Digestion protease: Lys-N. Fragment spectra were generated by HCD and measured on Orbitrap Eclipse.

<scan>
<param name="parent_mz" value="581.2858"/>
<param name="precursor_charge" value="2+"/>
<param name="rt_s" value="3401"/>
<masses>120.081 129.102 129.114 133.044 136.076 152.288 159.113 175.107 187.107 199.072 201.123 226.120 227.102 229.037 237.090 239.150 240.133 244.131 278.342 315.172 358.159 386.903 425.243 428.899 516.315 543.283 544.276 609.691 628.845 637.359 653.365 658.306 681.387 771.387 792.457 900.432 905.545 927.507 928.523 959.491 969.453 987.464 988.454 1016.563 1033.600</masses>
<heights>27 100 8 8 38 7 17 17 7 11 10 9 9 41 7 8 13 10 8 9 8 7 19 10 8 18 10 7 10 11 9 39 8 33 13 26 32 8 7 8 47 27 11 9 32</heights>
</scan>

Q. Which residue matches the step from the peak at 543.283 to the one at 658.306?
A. They sit 115.023 apart, and that matches aspartate (D) (residue mass 115.027).

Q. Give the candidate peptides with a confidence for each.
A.
- KDAVEDLESVG [99%]

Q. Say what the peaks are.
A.
y_2 175.107
b_2-H2O 226.120
b_2-NH3 227.102
b_2 244.131
b_3 315.172
EDL internal 358.159
b_5 543.283
b_6 658.306
b_7 771.387
b_8 900.432
b_9-H2O 969.453
b_9 987.464
Probable co-eluting peptide: KQLYLERVL (2+), giving y_4 516.315, y_6 792.457, y_7 905.545, y_8 1033.600